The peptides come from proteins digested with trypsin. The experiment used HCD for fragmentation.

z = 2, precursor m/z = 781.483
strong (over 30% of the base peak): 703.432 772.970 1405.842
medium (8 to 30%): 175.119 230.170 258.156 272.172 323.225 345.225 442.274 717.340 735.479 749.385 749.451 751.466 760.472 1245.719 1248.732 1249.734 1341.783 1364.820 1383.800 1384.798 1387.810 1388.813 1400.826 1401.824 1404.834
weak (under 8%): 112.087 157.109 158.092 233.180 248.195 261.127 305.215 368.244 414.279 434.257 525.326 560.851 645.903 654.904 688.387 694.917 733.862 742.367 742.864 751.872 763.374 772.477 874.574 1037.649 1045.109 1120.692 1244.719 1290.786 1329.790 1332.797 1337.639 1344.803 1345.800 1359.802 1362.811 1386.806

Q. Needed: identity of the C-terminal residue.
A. Arginine [R].

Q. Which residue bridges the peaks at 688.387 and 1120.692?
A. The match is lysine (K) with a TMTpro tag: gap 432.305, residue mass 432.302.

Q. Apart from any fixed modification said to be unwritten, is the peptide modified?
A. Yes, it has a TMTpro tag on the N-terminus and a TMTpro tag on K2.

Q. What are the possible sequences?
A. (tmtpro)-HK(tmtpro)YPRPR
Assignment confidence: 0.90
Other possibilities: nothing close

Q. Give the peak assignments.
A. 175.119 (y1 +R), 272.172 (y2 +P), 525.326 (y4 +PR), 688.387 (y5 +Y), 1120.692 (y6 +K(tmtpro)), 560.851 (y6++), 442.274 (b1 +(tmtpro)-H), 874.574 (b2 +K(tmtpro)), 1037.649 (b3 +Y), 1290.786 (b5 +PR), 645.903 (b5++), 157.109 (y1-H2O), 158.092 (y1-NH3), 414.279 (a1), 772.477 (precursor-H2O++), 772.970 (precursor-NH3++), 112.087 (Imm-R-NH3), 305.215 (tag ion)

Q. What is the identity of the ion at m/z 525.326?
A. The signal at m/z 525.326 corresponds to y4, namely the last 4 residues (PRPR), charge 1+.